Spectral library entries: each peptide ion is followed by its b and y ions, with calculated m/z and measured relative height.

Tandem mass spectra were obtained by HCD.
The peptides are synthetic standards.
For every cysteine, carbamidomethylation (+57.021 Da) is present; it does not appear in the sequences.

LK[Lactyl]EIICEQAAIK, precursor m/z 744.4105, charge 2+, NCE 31
BEGIN PEAKS
147.113,0.203 "y1+";
260.197,0.149 "y2+";
314.207,1.000 "b2+";
331.234,0.118 "y3+";
402.271,0.232 "y4+";
443.250,0.929 "b3+";
466.747,0.008 "y8++";
530.330,0.091 "y5+";
556.334,0.154 "b4+";
614.816,0.016 "b10++";
659.372,0.116 "y6+";
669.418,0.013 "b5+";
687.869,0.116 "y11++";
819.403,0.028 "y7+";
932.487,0.016 "y8+";
1174.614,0.015 "y10+"
END PEAKS

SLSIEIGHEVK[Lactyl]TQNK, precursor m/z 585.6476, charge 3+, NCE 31
BEGIN PEAKS
147.113,0.546 "y1+";
195.111,0.044 "y3++";
201.123,1.000 "b2+";
261.156,0.418 "y2+";
288.155,0.089 "b3+";
389.214,0.070 "y3+";
401.239,0.011 "b4+";
483.748,0.014 "b9++";
490.262,0.107 "y4+";
528.278,0.075 "y8++";
530.282,0.185 "b5+";
533.282,0.117 "b10++";
556.788,0.126 "y9++";
613.330,0.216 "y10++";
633.340,0.003 "b11++";
643.366,0.016 "b6+";
677.852,0.148 "y11++";
690.378,0.039 "y5+";
734.394,0.365 "y12++";
777.910,0.531 "y13++";
789.446,0.082 "y6+";
837.446,0.068 "b8+";
918.489,0.080 "y7+";
966.489,0.041 "b9+";
1055.548,0.020 "y8+";
1065.557,0.029 "b10+";
1112.569,0.068 "y9+";
1225.654,0.025 "y10+";
1265.674,0.019 "b11+"
END PEAKS

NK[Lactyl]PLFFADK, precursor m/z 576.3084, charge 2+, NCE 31
BEGIN PEAKS
147.113,0.069 "y1+";
262.140,0.060 "y2+";
315.166,0.607 "b2+";
333.177,0.108 "y3+";
410.224,0.003 "b6++";
412.219,0.025 "b3+";
419.229,0.050 "y7++";
480.245,0.168 "y4+";
519.287,0.049 "y8++";
525.303,0.008 "b4+";
627.314,0.164 "y5+";
672.372,0.008 "b5+";
740.398,0.080 "y6+";
819.440,0.043 "b6+";
837.451,1.000 "y7+";
890.477,0.003 "b7+";
1005.504,0.003 "b8+";
1037.567,0.006 "y8+"
END PEAKS

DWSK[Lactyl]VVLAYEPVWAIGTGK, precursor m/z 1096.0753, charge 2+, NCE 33
BEGIN PEAKS
147.113,0.078 "y1+";
204.134,0.170 "y2+";
302.114,0.680 "b2+";
305.182,0.169 "y3+";
362.203,0.701 "y4+";
389.146,0.095 "b3+";
475.287,0.590 "y5+";
529.287,0.085 "y10++";
546.325,0.560 "y6+";
589.262,0.284 "b4+";
688.330,0.434 "b5+";
732.404,0.575 "y7+";
787.398,0.138 "b6+";
900.483,0.104 "b7+";
928.525,1.000 "y9+";
971.520,0.062 "b8+";
1057.568,0.321 "y10+";
1220.631,0.629 "y11+";
1291.668,0.535 "y12+";
1360.678,0.115 "b11+";
1404.752,0.466 "y13+";
1503.821,0.294 "y14+";
1602.889,0.092 "y15+"
END PEAKS

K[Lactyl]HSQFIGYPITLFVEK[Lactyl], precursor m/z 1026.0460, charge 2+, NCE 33
BEGIN PEAKS
110.071,0.711 "Imm-H";
338.182,1.000 "b2+";
425.214,0.237 "b3+";
517.259,0.054 "b8++";
553.273,0.099 "b4+";
565.785,0.023 "b9++";
622.327,0.023 "b10++";
672.851,0.024 "b11++";
700.341,0.275 "b5+";
729.393,0.024 "b12++";
813.425,0.243 "b6+";
870.447,0.109 "b7+";
1033.510,0.433 "b8+";
1243.647,0.087 "b10+";
1344.695,0.025 "b11+";
1457.779,0.364 "b12+"
END PEAKS

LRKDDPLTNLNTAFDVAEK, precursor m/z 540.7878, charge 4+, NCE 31
BEGIN PEAKS
147.113,1.000 "y1+";
257.161,0.024 "b4++";
270.192,0.030 "b2+";
276.155,0.185 "y2+";
281.148,0.010 "y5++";
314.674,0.332 "b5++";
347.193,0.243 "y3+";
363.201,0.045 "b6++";
390.200,0.015 "y7++";
427.570,0.008 "b11+++";
446.261,0.170 "y4+";
461.253,0.111 "b12+++";
470.267,0.285 "b8++";
527.288,0.193 "b9++";
554.288,0.083 "y10++";
561.288,0.341 "y5+";
583.830,0.144 "b10++";
605.320,0.009 "b16+++";
611.309,0.025 "y11++";
628.341,0.282 "b5+";
640.852,0.212 "b11++";
691.375,0.024 "b12++";
708.356,0.517 "y6+";
725.394,0.085 "b6+";
779.393,0.163 "y7+";
880.441,0.063 "y8+";
939.526,0.013 "b8+"
END PEAKS

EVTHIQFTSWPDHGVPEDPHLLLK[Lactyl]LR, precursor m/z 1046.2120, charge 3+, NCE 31
BEGIN PEAKS
175.119,0.187 "y1+";
229.118,0.086 "b2+";
288.203,0.128 "y2+";
330.166,0.021 "b3+";
467.225,0.522 "b4+";
482.819,0.076 "y7++";
488.319,0.028 "y3+";
531.345,0.194 "y8++";
580.309,0.343 "b5+";
588.859,0.020 "y9++";
601.403,0.010 "y4+";
653.380,0.045 "y10++";
701.906,0.501 "y11++";
708.367,0.255 "b6+";
714.487,0.096 "y5+";
751.440,0.013 "y12++";
779.951,0.053 "y13++";
789.870,0.011 "b13++";
818.381,0.259 "b14++";
827.571,0.143 "y6+";
848.481,0.148 "y14++";
855.436,0.172 "b7+";
867.915,0.427 "b15++";
954.521,0.207 "y16++";
956.484,0.048 "b8+";
964.630,0.028 "y7+";
980.963,0.035 "b17++";
1038.477,0.374 "b18++";
1043.516,0.014 "b9+";
1061.683,0.778 "y8+";
1091.076,0.090 "y18++";
1141.600,0.142 "y19++";
1155.532,0.030 "b20++";
1176.710,0.075 "y9+";
1215.134,0.090 "y20++";
1229.595,0.073 "b10+";
1268.616,0.042 "b22++";
1279.164,0.237 "y21++";
1335.706,0.164 "y22++";
1402.805,1.000 "y11+";
1404.235,0.042 "y23++";
1441.675,0.039 "b12+";
1501.874,0.031 "y12+";
1558.895,0.079 "y13+";
1578.734,0.006 "b13+";
1734.823,0.039 "b15+";
1831.876,0.018 "b16+"
END PEAKS

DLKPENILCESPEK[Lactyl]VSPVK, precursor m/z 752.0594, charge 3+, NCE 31
BEGIN PEAKS
147.113,0.928 "y1+";
229.118,0.506 "b2+";
246.181,0.171 "y2+";
343.234,0.185 "y3+";
349.179,0.336 "b6++";
357.213,0.254 "b3+";
365.229,0.148 "y6++";
405.721,0.113 "b7++";
430.266,0.835 "y4+";
454.266,0.048 "b4+";
462.263,0.213 "b8++";
478.277,0.405 "y8++";
521.793,0.116 "y9++";
529.334,0.155 "y5+";
542.279,0.090 "b9++";
586.314,0.150 "y10++";
697.352,0.762 "b6+";
698.842,0.162 "b12++";
729.451,0.147 "y6+";
810.436,0.669 "b7+";
858.493,0.083 "y7+";
912.956,0.019 "b15++";
923.520,0.109 "b8+";
949.482,0.036 "y16++";
955.546,1.000 "y8+";
1013.530,0.042 "y17++";
1042.578,0.723 "y9+";
1070.072,0.136 "y18++";
1083.550,0.292 "b9+";
1171.620,0.162 "y10+";
1299.625,0.071 "b11+"
END PEAKS

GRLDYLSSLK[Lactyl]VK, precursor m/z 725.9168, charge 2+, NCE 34
BEGIN PEAKS
147.113,0.803 "y1+";
214.130,0.058 "b2+";
246.181,0.419 "y2+";
442.241,0.359 "b4+";
446.297,0.262 "y3+";
605.304,0.116 "b5+";
646.413,0.086 "y5+";
718.388,0.143 "b6+";
733.445,0.126 "y6+";
805.420,0.080 "b7+";
846.529,0.107 "y7+";
892.452,0.375 "b8+";
1005.536,0.763 "b9+";
1009.593,0.246 "y8+";
1124.620,0.082 "y9+";
1205.652,1.000 "b10+";
1237.704,0.103 "y10+";
1304.721,0.309 "b11+"
END PEAKS

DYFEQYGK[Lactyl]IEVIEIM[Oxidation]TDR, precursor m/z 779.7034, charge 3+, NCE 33
BEGIN PEAKS
175.119,0.357 "y1+";
279.098,0.288 "b2+";
290.146,0.068 "y2+";
391.194,0.150 "y3+";
426.166,0.134 "b3+";
538.229,0.187 "y4+";
555.209,0.046 "b4+";
651.313,0.294 "y5+";
683.267,0.064 "b5+";
779.377,0.105 "b12++";
780.356,1.000 "y6+";
846.330,0.091 "b6+";
893.440,0.468 "y7+";
903.352,0.051 "b7+";
992.508,0.227 "y8+";
1103.468,0.129 "b8+";
1121.551,0.261 "y9+";
1216.552,0.055 "b9+";
1234.635,0.087 "y10+";
1345.595,0.047 "b10+"
END PEAKS

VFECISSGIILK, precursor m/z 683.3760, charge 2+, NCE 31
BEGIN PEAKS
147.113,0.337 "y1+";
247.144,0.920 "b2+";
260.197,0.281 "y2+";
373.281,0.258 "y3+";
376.187,0.198 "b3+";
415.771,0.008 "y8++";
486.365,0.058 "y4+";
495.786,0.060 "y9++";
536.217,0.060 "b4+";
543.386,0.115 "y5+";
560.308,0.025 "y10++";
630.419,0.293 "y6+";
633.842,0.005 "y11++";
649.301,0.034 "b5+";
717.451,1.000 "y7+";
736.333,0.007 "b6+";
823.365,0.012 "b7+";
830.535,0.460 "y8+";
880.387,0.014 "b8+";
990.565,0.525 "y9+";
1119.608,0.549 "y10+";
1219.639,0.004 "b11+";
1266.676,0.048 "y11+"
END PEAKS

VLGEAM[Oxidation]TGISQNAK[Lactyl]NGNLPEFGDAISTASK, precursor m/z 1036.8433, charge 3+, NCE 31
BEGIN PEAKS
147.113,0.056 "y1+";
213.160,0.064 "b2+";
234.145,0.087 "y2+";
270.181,0.018 "b3+";
305.182,0.047 "y3+";
399.224,0.130 "b4+";
406.230,0.049 "y4+";
470.261,0.032 "b5+";
493.262,0.217 "y5+";
563.275,0.032 "y11++";
606.346,0.074 "y6+";
611.801,0.419 "y12++";
617.296,0.046 "b6+";
668.343,0.031 "y13++";
677.383,0.058 "y7+";
718.344,0.031 "b7+";
744.872,0.004 "b14++";
775.365,0.037 "b8+";
792.410,0.038 "y8+";
801.893,0.010 "b15++";
830.404,0.031 "b16++";
849.431,0.113 "y9+";
887.425,0.032 "b17++";
888.450,0.194 "b9+";
910.955,0.006 "y17++";
943.967,0.145 "b18++";
975.482,0.036 "b10+";
992.494,0.032 "b19++";
996.500,0.155 "y10+";
1103.540,0.047 "b11+";
1111.040,0.016 "y21++";
1125.542,0.086 "y11+";
1130.549,0.002 "b21++";
1167.582,0.005 "y22++";
1217.583,0.040 "b12+";
1222.595,1.000 "y12+";
1288.620,0.047 "b13+";
1308.634,0.008 "b25++";
1335.679,0.042 "y13+";
1355.653,0.002 "y26++";
1449.722,0.011 "y14+";
1488.736,0.022 "b14+";
1506.743,0.067 "y15+";
1602.779,0.010 "b15+";
1620.786,0.025 "y16+";
1659.801,0.011 "b16+";
1773.844,0.009 "b17+";
1820.902,0.004 "y17+";
1886.928,0.011 "b18+";
1891.940,0.015 "y18+"
END PEAKS

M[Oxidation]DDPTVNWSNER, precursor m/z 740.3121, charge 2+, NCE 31
BEGIN PEAKS
175.119,0.247 "y1+";
263.070,0.549 "b2+";
304.162,0.093 "y2+";
378.097,0.584 "b3+";
418.204,0.080 "y3+";
452.717,0.019 "y7++";
475.149,0.034 "b4+";
503.241,0.050 "y8++";
505.237,0.313 "y4+";
551.767,0.229 "y9++";
576.197,0.101 "b5+";
609.281,0.004 "y10++";
675.265,0.062 "b6+";
691.316,0.292 "y5+";
789.308,0.037 "b7+";
805.359,0.672 "y6+";
904.427,0.250 "y7+";
975.388,0.026 "b8+";
1005.475,0.137 "y8+";
1102.528,1.000 "y9+";
1217.555,0.134 "y10+";
1332.582,0.065 "y11+"
END PEAKS